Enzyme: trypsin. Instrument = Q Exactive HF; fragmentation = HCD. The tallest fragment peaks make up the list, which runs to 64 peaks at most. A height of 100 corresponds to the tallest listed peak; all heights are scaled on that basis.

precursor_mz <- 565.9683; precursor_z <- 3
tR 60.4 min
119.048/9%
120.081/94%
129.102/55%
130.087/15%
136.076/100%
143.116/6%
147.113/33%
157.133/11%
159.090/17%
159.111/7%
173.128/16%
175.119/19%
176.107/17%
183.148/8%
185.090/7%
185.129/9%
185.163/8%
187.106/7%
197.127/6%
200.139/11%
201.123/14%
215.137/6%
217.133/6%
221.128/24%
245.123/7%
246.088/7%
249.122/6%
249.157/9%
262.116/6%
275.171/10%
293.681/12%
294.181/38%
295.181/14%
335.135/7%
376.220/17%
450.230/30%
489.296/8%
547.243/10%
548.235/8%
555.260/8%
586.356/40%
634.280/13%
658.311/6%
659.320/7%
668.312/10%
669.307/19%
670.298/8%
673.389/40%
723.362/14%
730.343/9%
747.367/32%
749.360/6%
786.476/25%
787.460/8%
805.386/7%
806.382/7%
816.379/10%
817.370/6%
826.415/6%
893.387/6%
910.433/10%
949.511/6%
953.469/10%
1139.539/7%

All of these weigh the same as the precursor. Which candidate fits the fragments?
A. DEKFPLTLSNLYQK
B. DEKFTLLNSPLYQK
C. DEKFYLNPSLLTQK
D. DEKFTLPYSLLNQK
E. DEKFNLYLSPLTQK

E, that is, DEKFNLYLSPLTQK.

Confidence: confident
Peak identities: imm. Y at 136.076; imm. F at 120.081; y1-H2O at 129.102; y5 at 586.356; y6 at 673.389; y1 at 147.113; b6 at 747.367; y7 at 786.476; y3 at 376.220; int. LS-CO at 173.128; y1-NH3 at 130.087; int. LS at 201.123; b5 at 634.280; y5^2 at 293.681; b7 at 910.433; y2 at 275.171; b6-NH3 at 730.343; y4 at 489.296; int. SP at 185.090; int. LT at 215.137; int. LT-H2O at 197.127